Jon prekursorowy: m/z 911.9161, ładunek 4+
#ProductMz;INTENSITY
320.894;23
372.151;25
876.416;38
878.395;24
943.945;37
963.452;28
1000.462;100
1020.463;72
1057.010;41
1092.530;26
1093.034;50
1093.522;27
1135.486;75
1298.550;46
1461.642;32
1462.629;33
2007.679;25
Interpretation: NEQYWDKENVHLDTINLAYYDGSDQESLER
Match probability: 0.90
Other candidates: none close
Modifications: none
Elemental formula: C158H230N42O58
Calculated monoisotopic mass: 3643.6339 Da
Precursor mass error: +0.4 ppm
Explained intensity: 75%
Bond coverage: 9 of 29
Protein: Oligopeptide-binding protein AmiA (amiA, P18791)
Protein's organism: Streptococcus pneumoniae
Measured neutral mass: 3643.635 Da
Order not shown by the fragments: N1-Q3, Y4-N16, D24-R30
Peak assignments:
b16^2+ 1000.462
y10 1135.486
y9 1020.463
b18^2+ iso1 1093.034
y11 1298.550
b17^2+ 1057.010
y7 876.416
y8 963.452
b18^2+ 1092.530
b3 372.151
b14-NH3^2+ 878.395

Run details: Sample origin: Streptococcus pneumoniae D39. Sample conditions: strain: D39; material: cell lysate; medium: C+Y medium; time: exponential phase (OD600 0.2); extract: GFP-Trap pull-down. Enzymatic digestion was performed using trypsin. The mass spectrometer was Orbitrap Exploris 480.